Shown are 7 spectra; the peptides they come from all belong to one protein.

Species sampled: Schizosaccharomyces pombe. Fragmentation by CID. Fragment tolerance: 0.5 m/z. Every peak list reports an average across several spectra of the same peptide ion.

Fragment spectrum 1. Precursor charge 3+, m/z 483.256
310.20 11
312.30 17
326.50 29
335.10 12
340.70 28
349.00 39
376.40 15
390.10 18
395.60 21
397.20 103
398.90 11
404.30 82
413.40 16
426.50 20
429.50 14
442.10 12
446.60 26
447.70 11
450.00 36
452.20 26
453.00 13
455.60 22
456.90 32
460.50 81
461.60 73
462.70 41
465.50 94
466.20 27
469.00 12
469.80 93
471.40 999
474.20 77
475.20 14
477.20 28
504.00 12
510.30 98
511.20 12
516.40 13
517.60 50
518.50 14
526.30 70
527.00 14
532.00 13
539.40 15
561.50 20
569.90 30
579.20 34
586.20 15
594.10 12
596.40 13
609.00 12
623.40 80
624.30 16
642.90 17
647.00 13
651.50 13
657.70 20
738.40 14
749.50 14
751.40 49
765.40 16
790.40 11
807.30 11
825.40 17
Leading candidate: HSSLNGTQIISYK (confident, 99%)
Peak assignments:
| m/z | ion |
|---|---|
| 397.20 | y3 |
| 404.30 | b8-H2O 2+ |
| 469.80 | b9 2+ |
| 510.30 | y4 |
| 511.20 | y4 M+1 |
| 526.30 | b10 2+ |
| 569.90 | b11 2+ |
| 623.40 | y5 |
| 624.30 | y5 M+1 |
| 751.40 | y6 |

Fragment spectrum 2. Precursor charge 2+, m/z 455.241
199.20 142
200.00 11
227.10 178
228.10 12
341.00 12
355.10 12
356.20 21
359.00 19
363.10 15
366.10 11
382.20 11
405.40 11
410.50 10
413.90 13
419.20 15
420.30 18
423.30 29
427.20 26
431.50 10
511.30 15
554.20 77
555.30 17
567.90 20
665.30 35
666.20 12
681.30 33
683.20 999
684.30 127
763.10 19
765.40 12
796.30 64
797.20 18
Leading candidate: IIEMFEK (confident, 99%)
Peak assignments:
| m/z | ion |
|---|---|
| 199.20 | a2 |
| 227.10 | b2 |
| 356.20 | b3 |
| 423.30 | y3 |
| 554.20 | y4 |
| 555.30 | y4 M+1 |
| 665.30 | y5-H2O |
| 683.20 | y5 |
| 684.30 | y5 M+1 |
| 796.30 | y6 |
| 797.20 | y6 M+1 |

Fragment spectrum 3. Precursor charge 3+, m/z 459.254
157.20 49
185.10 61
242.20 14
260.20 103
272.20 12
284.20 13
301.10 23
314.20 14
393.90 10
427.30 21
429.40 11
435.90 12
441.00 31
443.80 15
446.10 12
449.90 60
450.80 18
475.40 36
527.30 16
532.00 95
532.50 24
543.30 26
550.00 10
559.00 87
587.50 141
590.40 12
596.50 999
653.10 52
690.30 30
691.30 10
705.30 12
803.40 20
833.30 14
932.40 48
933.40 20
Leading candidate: ALELYDKPADIK (confident, 99%)
Peak assignments:
| m/z | ion |
|---|---|
| 157.20 | a2 |
| 185.10 | b2 |
| 260.20 | y2 |
| 314.20 | b3 |
| 427.30 | b4 |
| 475.40 | y8 2+ |
| 532.00 | y9 2+ |
| 543.30 | y5 |
| 559.00 | b10 2+ |
| 587.50 | y10-H2O 2+ |
| 596.50 | y10 2+ |
| 653.10 | y11 2+ |
| 705.30 | b6 |
| 932.40 | y8-NH3 |
| 933.40 | y8-NH3 M+1 |

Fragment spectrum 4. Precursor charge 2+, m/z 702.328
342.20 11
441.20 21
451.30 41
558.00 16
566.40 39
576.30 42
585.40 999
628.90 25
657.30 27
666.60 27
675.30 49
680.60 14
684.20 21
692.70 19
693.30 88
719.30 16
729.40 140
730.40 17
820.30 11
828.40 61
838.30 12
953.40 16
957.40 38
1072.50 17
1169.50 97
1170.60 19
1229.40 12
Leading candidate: FSPDEVYDYLR (confident, 99%)
Peak assignments:
| m/z | ion |
|---|---|
| 451.30 | y3 |
| 566.40 | y4 |
| 576.30 | b5 |
| 585.40 | y9 2+ |
| 628.90 | y10 2+ |
| 657.30 | b6-H2O |
| 675.30 | b6 |
| 693.30 | parent-H2O 2+ |
| 729.40 | y5 |
| 730.40 | y5 M+1 |
| 828.40 | y6 |
| 953.40 | b8 |
| 957.40 | y7 |
| 1169.50 | y9 |
| 1170.60 | y9 M+1 |

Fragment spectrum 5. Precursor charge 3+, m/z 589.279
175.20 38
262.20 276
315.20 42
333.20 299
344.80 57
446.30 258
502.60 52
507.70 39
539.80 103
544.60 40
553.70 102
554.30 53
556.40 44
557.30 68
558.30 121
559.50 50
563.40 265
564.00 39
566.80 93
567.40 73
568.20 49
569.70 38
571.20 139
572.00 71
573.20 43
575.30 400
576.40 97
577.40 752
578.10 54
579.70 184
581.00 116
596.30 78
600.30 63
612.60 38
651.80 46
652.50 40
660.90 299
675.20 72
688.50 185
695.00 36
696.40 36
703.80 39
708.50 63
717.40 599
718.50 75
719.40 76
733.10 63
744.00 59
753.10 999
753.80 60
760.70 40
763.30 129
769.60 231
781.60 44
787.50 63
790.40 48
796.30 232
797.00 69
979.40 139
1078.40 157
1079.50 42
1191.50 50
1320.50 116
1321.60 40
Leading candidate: ADDPSNYSEVIELASR (confident, 99%)
Peak assignments:
| m/z | ion |
|---|---|
| 175.20 | y1 |
| 262.20 | y2 |
| 315.20 | y3-H2O |
| 333.20 | y3 |
| 344.80 | y6 2+ |
| 446.30 | y4 |
| 539.80 | b10 2+ |
| 557.30 | y5-H2O |
| 558.30 | y5-NH3 |
| 575.30 | y5 |
| 576.40 | y5 M+1 |
| 596.30 | b11 2+ |
| 600.30 | b6 |
| 651.80 | b12-H2O 2+ |
| 660.90 | b12 2+ |
| 688.50 | y6 |
| 708.50 | b13-H2O 2+ |
| 717.40 | b13 2+ |
| 733.10 | y13 2+ |
| 744.00 | b14-H2O 2+ |
| 753.10 | b14 2+ |
| 763.30 | b7 |
| 787.50 | y7 |
| 790.40 | y14 2+ |
| 796.30 | b15 2+ |
| 979.40 | b9 |
| 1078.40 | b10 |
| 1079.50 | b10 M+1 |
| 1191.50 | b11 |
| 1320.50 | b12 |
| 1321.60 | b12 M+1 |

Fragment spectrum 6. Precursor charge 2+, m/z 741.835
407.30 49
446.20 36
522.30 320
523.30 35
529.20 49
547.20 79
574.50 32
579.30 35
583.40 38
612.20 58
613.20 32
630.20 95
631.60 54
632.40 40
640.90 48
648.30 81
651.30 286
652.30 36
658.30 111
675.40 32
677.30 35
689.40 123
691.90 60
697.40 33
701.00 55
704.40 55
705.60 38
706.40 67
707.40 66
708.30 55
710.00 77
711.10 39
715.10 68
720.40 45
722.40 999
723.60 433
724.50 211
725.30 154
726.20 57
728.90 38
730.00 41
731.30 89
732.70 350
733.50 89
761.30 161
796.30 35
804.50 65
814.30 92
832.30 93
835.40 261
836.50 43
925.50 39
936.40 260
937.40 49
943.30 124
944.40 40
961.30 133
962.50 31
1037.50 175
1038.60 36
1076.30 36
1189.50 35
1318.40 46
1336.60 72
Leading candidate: DSDQTTIAEDLM[+15.9949]K (confident, 99%)
Peak assignments:
| m/z | ion |
|---|---|
| 407.30 | y3 |
| 446.20 | b4 |
| 522.30 | y4 |
| 523.30 | y4 M+1 |
| 529.20 | b5-H2O |
| 547.20 | b5 |
| 583.40 | y10 2+ |
| 630.20 | b6-H2O |
| 640.90 | y11 2+ |
| 648.30 | b6 |
| 651.30 | y5 |
| 652.30 | y5 M+1 |
| 704.40 | y6-H2O |
| 722.40 | y6 |
| 723.60 | y6 M+1 |
| 732.70 | parent-H2O 2+ |
| 761.30 | b7 |
| 814.30 | b8-H2O |
| 832.30 | b8 |
| 835.40 | y7 |
| 836.50 | y7 M+1 |
| 936.40 | y8 |
| 937.40 | y8 M+1 |
| 943.30 | b9-H2O |
| 961.30 | b9 |
| 1037.50 | y9 |
| 1038.60 | y9 M+1 |
| 1076.30 | b10 |
| 1189.50 | b11 |
| 1318.40 | b12-H2O |
| 1336.60 | b12 |

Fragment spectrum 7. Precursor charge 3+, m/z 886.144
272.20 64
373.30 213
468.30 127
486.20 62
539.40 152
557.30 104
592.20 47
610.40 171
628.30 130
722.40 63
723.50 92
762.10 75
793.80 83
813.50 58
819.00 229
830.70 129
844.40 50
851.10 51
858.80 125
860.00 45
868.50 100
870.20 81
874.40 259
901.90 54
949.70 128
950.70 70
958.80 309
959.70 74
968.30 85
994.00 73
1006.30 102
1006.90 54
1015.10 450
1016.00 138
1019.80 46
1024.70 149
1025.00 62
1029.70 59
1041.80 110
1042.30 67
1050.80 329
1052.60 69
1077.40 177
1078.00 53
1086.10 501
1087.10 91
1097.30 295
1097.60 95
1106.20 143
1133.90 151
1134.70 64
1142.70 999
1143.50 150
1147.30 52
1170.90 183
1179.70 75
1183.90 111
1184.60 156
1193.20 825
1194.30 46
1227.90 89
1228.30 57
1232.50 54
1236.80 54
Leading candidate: ALNFYLEQHPM[+15.9949]LLTDLLAALTPR (confident, 99%)
Peak assignments:
| m/z | ion |
|---|---|
| 272.20 | y2 |
| 373.30 | y3 |
| 468.30 | y4-H2O |
| 486.20 | y4 |
| 539.40 | y5-H2O |
| 557.30 | y5 |
| 610.40 | y6-H2O |
| 628.30 | y6 |
| 723.50 | y7-H2O |
| 762.10 | y14-H2O 2+ |
| 793.80 | b13 2+ |
| 830.70 | y15-H2O 2+ |
| 844.40 | b14 2+ |
| 901.90 | b15 2+ |
| 949.70 | b16-H2O 2+ |
| 958.80 | b16 2+ |
| 968.30 | y17 2+ |
| 1006.30 | b17-H2O 2+ |
| 1015.10 | b17 2+ |
| 1024.70 | y18 2+ |
| 1041.80 | b18-H2O 2+ |
| 1050.80 | b18 2+ |
| 1052.60 | y10-H2O |
| 1086.10 | b19 2+ |
| 1097.30 | y19-H2O 2+ |
| 1106.20 | y19 2+ |
| 1142.70 | b20 2+ |
| 1179.70 | y20 2+ |
| 1183.90 | y11 |
| 1193.20 | b21 2+ |
| 1236.80 | y21 2+ |

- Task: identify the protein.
  Probable clathrin heavy chain (chc1, Q10161).